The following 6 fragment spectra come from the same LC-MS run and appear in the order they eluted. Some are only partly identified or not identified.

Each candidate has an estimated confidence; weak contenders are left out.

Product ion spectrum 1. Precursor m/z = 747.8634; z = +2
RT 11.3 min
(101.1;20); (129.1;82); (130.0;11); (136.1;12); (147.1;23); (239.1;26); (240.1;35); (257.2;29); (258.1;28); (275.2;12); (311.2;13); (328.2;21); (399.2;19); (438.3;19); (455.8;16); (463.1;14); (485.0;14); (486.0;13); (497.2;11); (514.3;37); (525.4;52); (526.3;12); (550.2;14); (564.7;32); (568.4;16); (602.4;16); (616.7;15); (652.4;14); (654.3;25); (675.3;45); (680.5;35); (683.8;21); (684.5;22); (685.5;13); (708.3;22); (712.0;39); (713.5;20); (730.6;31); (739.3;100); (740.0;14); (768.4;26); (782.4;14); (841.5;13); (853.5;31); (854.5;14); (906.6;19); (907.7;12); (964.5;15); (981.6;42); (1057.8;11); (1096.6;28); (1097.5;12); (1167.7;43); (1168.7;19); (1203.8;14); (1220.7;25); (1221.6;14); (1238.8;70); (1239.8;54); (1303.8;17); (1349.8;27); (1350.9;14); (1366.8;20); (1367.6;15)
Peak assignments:
p-H2O++: 739.3
y11: 1238.8
y11 13C: 1239.8
y4: 525.4
y10: 1167.7
y8: 981.6
b5: 514.3
b2-NH3: 240.1
y7: 853.5
b2: 257.2
y9: 1096.6
b11: 1220.7
y5: 654.3
y1: 147.1
y12++: 683.8
b3: 328.2
y12: 1366.8
b7: 713.5
b4: 399.2
y10 13C: 1168.7
y3: 438.3
y12 13C: 1367.6
y7 13C: 854.5
y6: 782.4
b8: 841.5
b3-NH3: 311.2
imm Y: 136.1
y4 13C: 526.3
y9 13C: 1097.5
y2: 275.2
Hits: {"KQAADQAQESYQK": "99%"}
Mass error: +0.8 ppm; Order not shown by the fragments: none

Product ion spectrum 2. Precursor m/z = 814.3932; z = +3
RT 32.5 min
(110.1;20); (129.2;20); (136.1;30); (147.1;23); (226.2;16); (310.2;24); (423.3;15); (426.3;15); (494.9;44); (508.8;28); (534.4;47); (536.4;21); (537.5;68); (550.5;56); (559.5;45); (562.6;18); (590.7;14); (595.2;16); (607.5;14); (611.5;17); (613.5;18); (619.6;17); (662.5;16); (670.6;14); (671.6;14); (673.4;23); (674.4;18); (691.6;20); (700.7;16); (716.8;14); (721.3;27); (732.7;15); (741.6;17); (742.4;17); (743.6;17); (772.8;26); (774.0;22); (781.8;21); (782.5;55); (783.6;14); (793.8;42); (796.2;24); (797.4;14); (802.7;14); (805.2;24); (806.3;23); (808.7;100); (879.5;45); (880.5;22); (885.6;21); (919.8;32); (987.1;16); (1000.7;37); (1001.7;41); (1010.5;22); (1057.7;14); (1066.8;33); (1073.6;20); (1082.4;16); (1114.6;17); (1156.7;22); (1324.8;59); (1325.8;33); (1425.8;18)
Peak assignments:
p-H2O+++: 808.7
y11: 1324.8
b4: 534.4
b7: 879.5
b9++: 559.5
y8: 1000.7
b18++: 1066.8
y11 13C: 1325.8
imm Y: 136.1
b8++: 508.8
b12++: 721.3
y2: 310.2
y1: 147.1
y5: 673.4
b7 13C: 880.5
imm H: 110.1
a1 or y1-H2O: 129.2
y12: 1425.8
b6: 742.4
b16+++: 619.6
y9: 1114.6
y3: 423.3
b18-H2O++: 1057.7
Hits: {"RVYDHAHHTPLNPDDSYLYK": "99%"}
Mass error: +0.7 ppm; Order not shown by the fragments: R1-D4, H5-A6, P10-L11, P13-D15

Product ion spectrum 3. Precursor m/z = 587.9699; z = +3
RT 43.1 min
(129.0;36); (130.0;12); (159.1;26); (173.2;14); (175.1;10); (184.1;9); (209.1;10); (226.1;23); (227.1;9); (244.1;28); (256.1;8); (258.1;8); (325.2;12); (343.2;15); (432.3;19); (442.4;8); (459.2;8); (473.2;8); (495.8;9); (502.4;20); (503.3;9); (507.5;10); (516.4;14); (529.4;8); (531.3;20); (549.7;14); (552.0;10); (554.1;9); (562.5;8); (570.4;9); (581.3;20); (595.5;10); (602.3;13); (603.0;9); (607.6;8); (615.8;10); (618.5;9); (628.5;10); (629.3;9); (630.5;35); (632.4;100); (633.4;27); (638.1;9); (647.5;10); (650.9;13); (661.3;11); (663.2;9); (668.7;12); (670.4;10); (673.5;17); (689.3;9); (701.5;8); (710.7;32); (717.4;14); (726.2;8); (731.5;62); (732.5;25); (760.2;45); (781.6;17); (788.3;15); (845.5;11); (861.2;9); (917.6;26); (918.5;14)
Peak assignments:
y5: 632.4
y6: 731.5
y12++: 760.2
y10++: 630.5
y11++: 710.7
b2: 244.1
y5 13C: 633.4
y7: 917.6
imm W: 159.1
y6 13C: 732.5
y4: 531.3
y3: 432.3
b3: 343.2
b6: 717.4
y7 13C: 918.5
b8++: 516.4
b5: 602.3
b3-H2O: 325.2
b7: 845.5
y1: 175.1
a6: 689.3
y11-H2O++: 701.5
y7++: 459.2
Hits: {"DKVC[Carbamidomethyl]VDKWVTVQER": "99%"}
Mass error: -0.0 ppm; Order not shown by the fragments: D1-K2, Q12-E13

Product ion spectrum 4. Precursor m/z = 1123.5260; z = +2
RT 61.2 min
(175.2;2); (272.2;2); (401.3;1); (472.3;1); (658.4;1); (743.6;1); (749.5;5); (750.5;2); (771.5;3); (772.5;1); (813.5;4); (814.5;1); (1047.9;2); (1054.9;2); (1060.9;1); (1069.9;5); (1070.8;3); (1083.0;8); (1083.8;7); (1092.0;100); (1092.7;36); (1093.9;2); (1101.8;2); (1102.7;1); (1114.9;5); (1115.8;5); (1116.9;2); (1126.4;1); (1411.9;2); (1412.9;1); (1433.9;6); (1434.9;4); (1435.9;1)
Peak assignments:
b13: 1433.9
b13 13C: 1434.9
y7: 813.5
b7: 771.5
y1: 175.2
b2: 272.2
b3: 401.3
y7 13C: 814.5
b7 13C: 772.5
b6: 658.4
Hits: {"RDETGVLPYSTVDAMM[Oxidation]TTSR": "45%", "RDETGVLPYSTVDAM[Oxidation]MTTSR": "45%"}

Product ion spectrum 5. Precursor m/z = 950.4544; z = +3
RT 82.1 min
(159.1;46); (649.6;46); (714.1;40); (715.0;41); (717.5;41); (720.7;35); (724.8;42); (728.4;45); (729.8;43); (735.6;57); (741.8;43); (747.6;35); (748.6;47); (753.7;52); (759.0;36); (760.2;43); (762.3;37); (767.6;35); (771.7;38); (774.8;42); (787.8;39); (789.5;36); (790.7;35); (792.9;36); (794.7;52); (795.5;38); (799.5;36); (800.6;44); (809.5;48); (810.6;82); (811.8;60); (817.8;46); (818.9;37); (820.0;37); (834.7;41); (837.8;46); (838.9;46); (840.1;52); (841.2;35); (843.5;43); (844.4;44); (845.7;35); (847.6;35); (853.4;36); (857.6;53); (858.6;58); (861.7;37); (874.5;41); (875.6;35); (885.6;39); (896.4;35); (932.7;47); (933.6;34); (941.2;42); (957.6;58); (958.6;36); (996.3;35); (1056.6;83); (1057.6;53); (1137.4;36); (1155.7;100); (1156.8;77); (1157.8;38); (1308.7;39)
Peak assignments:
b10: 1155.7
b9: 1056.6
b10 13C: 1156.8
b8: 957.6
b7: 858.6
b9 13C: 1057.6
y8: 748.6
y7: 649.6
imm W: 159.1
y13: 1308.7
b13++: 771.7
y9: 861.7
b8 13C: 958.6
Hits: {"RVEEDNDVVVWAEGNEM[Oxidation]IVMGATAAK": "90%"}
Mass error: +1.5 ppm; Order not shown by the fragments: R1-D7, W11-E13, G14-M17, M20-K26

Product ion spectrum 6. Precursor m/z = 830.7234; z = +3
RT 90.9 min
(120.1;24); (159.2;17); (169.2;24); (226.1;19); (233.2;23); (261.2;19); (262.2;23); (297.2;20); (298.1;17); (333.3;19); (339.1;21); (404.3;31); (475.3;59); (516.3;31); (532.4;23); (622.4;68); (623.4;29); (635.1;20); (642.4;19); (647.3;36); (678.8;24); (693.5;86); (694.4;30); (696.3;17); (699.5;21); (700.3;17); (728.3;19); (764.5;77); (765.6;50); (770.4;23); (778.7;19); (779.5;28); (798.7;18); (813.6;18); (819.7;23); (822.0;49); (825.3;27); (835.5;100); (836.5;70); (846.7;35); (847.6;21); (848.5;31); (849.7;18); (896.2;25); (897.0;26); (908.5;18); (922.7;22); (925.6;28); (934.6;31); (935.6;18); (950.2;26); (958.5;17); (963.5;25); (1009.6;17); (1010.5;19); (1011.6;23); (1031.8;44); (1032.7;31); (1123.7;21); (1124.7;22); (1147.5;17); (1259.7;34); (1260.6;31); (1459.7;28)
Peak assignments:
y9: 835.5
y7: 693.5
y8: 764.5
y6: 622.4
y5: 475.3
y8 13C: 765.6
y11: 1031.8
y11++: 516.3
y11 13C: 1032.7
y10: 934.6
y4: 404.3
y7 13C: 694.4
y18++: 925.6
b14: 1459.7
imm F: 120.1
y2: 262.2
y3: 333.3
y10 13C: 935.6
y14++: 696.3
imm W: 159.2
Hits: {"SLPAQGSTWGDEDDPVAAAFAAASR": "99%"}
Mass error: +1.0 ppm; Order not shown by the fragments: S1-S7, T8-D11, E12-D14, S24-R25

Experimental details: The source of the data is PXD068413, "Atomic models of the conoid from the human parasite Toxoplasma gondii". The sample under study is from Toxoplasma gondii. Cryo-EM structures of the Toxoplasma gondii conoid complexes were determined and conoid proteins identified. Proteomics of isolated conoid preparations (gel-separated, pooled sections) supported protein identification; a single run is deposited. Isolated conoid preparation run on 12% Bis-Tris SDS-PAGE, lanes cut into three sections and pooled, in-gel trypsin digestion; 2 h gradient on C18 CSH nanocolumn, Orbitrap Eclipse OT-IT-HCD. For digestion, trypsin was used. Which instrument? Orbitrap Eclipse. MS2 resolution: low (0.5 m/z tolerance).